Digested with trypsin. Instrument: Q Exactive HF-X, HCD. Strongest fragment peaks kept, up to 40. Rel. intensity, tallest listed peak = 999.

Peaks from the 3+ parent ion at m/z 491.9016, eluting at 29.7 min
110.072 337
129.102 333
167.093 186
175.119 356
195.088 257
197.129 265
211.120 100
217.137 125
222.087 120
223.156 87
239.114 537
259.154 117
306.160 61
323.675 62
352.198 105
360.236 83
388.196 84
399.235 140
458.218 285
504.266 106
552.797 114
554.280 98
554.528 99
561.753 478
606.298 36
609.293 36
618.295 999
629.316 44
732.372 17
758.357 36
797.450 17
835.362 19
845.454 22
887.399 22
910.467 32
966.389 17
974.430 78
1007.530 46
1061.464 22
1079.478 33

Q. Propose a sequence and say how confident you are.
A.
  THLMSEEEWRR - 99%

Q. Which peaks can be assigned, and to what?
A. y1 +R at 175.119, y3^2 +WR at 259.154, y4^2 +E at 323.675, y5^2 +E at 388.196, y8^2 +MSE at 561.753, y9^2 +L at 618.295, y10^3 +H at 458.218, b2 +TH at 239.114, b3 +L at 352.198, y4-17 at 629.316, y5-17 at 758.357, y6-17 at 887.399, y7-17 at 974.430, y9-18^2 at 609.293, a2 at 211.120, H immonium at 110.072